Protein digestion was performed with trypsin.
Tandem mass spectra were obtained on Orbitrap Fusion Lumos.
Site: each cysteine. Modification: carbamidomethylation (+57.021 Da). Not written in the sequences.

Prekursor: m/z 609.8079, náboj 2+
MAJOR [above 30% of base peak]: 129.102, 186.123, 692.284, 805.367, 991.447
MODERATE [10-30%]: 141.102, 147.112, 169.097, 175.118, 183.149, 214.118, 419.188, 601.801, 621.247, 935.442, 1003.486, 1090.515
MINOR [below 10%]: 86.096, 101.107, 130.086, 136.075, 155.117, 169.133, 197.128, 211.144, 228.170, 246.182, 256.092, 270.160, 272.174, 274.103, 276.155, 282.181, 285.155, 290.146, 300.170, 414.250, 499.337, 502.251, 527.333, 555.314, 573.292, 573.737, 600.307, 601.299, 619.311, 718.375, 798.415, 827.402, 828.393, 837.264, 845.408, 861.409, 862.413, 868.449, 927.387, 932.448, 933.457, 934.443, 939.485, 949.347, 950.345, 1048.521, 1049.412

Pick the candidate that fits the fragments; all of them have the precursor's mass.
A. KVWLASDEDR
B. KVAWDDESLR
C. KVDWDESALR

A
Per candidate, the matched b and y ions number 11 for A, 6 for B and 4 for C.

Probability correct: 99%
Assigned peaks: 991.447 y8, 692.284 y6, 805.367 y7, 1090.515 y9, 175.118 y1, 621.247 y5, 419.188 y3, 601.801 parent-NH3 2+ 13C, 228.170 b2, 272.174 int WL-CO, 601.299 parent-NH3 2+, 86.096 imm(L/I), 290.146 y2, 211.144 b2-NH3, 274.103 int ASD, 527.333 b4, 300.170 int WL, 414.250 b3, 256.092 int ASD-H2O, 499.337 a4, 101.107 a1